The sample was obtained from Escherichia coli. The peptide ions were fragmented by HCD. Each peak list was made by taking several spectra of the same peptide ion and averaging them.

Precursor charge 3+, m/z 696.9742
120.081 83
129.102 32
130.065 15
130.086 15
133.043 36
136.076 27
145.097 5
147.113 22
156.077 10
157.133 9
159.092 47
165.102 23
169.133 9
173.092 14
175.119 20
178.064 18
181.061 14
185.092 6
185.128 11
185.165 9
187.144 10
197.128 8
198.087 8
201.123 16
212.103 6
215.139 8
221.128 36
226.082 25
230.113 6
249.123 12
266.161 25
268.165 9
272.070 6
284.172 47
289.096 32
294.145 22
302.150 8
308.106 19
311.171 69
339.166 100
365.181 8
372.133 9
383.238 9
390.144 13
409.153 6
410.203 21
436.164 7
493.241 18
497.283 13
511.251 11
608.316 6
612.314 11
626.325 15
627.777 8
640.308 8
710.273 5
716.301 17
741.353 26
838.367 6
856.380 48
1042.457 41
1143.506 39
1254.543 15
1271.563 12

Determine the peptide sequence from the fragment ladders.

Neutral precursor mass: 2087.901 Da, from m/z 696.9742 at charge 3+.

y ladder from the C-terminus, baseline water + proton = 19.018:
y1 147.113: +128.095 = K
y2 284.172: +137.059 = H
y3 383.238: +99.066 = V
y4 497.283: +114.045 = N
y5 626.325: +129.042 = E
y6 741.353: +115.028 = D
y7 856.380: +115.027 = D
y8 1042.457: +186.077 = W
y9 1143.506: +101.049 = T
y10 1271.563: +128.057 = Q
Going from the last y ion to the whole peptide (MH+): 817.35 = unidentified residues

Reading the b ions from the N-terminus, with a proton (1.007) as the start:
b? 226.082: +225.075 = unidentified residues
b? 339.166: +113.084 = L/I
b? 410.203: +71.037 = A
b? 511.251: +101.048 = T

The complement of y 1271.563 lies 307.10 from b 511.251: unidentified residues

Reading, N- to C-terminus: (225.075 Da)LAT(307.10 Da)QTWDDENVHK (unresolved stretches are given as masses). Leu and Ile weigh the same, so both are written L.

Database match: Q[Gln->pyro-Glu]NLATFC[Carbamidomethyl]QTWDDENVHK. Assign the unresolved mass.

225.075: Q[Gln->pyro-Glu]N, 225.075 by calculation
307.10: FC[Carbamidomethyl], 307.099 by calculation
The whole peptide comes to 2087.901 Da, against 2087.901 measured.

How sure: 0.99
Peaks accounted for:
147.113  y1 +K
284.172  y2 +H
383.238  y3 +V
497.283  y4 +N
626.325  y5 +E
741.353  y6 +D
856.380  y7 +D
1042.457  y8 +W
1143.506  y9 +T
1271.563  y10 +Q
716.301  y11(2+) +C[Carbamidomethyl]
226.082  b2 +Q[Gln->pyro-Glu]N
339.166  b3 +L
410.203  b4 +A
511.251  b5 +T
129.102  y1-H2O
130.086  y1-NH3
266.161  y2-H2O
608.316  y5-H2O
838.367  y7-H2O
1254.543  y10-NH3
627.777  y10-NH3(2+)
493.241  b5-H2O
640.308  b6-H2O
198.087  a2
311.171  a3
145.097  internal AT-CO
157.133  internal LA-CO
173.092  internal AT
185.128  internal LA
212.103  internal QT-H2O
221.128  internal TF-CO
230.113  internal QT
249.123  internal TF
289.096  internal C[Carbamidomethyl]Q
308.106  internal FC[Carbamidomethyl]
372.133  internal C[Carbamidomethyl]QT-H2O
390.144  internal C[Carbamidomethyl]QT
409.153  internal TFC[Carbamidomethyl]
436.164  internal FC[Carbamidomethyl]Q
120.081  F immonium
133.043  C(cam) immonium
159.092  W immonium